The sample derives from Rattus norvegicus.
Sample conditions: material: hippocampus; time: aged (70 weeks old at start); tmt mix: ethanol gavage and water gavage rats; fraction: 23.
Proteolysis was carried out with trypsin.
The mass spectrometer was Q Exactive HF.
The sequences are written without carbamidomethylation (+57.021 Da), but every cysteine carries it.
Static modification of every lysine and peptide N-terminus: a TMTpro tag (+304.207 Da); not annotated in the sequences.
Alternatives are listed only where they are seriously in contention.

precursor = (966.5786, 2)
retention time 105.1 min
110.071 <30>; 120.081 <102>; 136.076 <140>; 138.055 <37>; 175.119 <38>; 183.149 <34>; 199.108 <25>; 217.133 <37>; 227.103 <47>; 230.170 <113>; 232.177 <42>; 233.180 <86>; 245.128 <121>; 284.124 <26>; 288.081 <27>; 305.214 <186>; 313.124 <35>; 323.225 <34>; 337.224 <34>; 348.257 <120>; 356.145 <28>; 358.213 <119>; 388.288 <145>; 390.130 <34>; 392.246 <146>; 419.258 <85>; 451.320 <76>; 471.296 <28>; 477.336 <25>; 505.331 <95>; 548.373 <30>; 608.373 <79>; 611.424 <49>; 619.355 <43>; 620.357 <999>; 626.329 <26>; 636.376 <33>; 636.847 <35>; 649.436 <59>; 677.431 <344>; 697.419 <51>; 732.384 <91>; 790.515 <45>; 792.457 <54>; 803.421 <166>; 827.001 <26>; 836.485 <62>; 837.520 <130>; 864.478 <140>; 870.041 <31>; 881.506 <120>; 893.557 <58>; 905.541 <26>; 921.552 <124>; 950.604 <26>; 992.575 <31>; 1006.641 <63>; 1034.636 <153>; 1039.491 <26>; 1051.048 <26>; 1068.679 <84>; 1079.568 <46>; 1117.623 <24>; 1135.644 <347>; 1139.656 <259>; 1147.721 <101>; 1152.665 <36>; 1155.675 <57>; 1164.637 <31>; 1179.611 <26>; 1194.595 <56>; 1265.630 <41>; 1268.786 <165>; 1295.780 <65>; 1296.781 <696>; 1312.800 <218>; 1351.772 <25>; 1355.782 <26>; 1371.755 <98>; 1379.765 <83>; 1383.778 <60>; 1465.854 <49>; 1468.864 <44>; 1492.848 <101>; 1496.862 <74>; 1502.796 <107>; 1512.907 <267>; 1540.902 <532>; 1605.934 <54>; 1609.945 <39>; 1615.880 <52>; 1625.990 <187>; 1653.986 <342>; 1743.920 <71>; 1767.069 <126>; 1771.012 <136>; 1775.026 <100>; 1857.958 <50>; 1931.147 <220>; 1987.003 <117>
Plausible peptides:
* SLDPFKPFIIF (confidence 99%)
PTMs: only the fixed ones
Chemical formula: C84[13C]14H148N14[15N]4O21
Mass error: +0.5 ppm
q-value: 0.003
Species: Rattus norvegicus
Measured neutral mass: 1931.143 Da
Cleavage: one end was not made by the enzyme
Matched peaks: 636.376 = y(5), 1068.679 = y(6), 608.373 = y(7)^2, 1312.800 = y(8), 392.246 = b(1), 505.331 = b(2), 620.357 = b(3), 864.478 = b(5), 1296.781 = b(6), 697.419 = b(7)^2, 1540.902 = b(8), 1653.986 = b(9), 1767.069 = b(10), 1295.780 = y(8)-17, 477.336 = a(2), 836.485 = a(5), 1268.786 = a(6), 1512.907 = a(8), 1625.990 = a(9), 358.213 = int. PFI, 471.296 = int. PFII, 677.431 = int. PFK, 790.515 = int. KPFI, 792.457 = int. DPFK, 921.552 = int. PFKPF, 1034.636 = int. PFKPFI, 120.081 = Imm-F, 305.214 = intact tag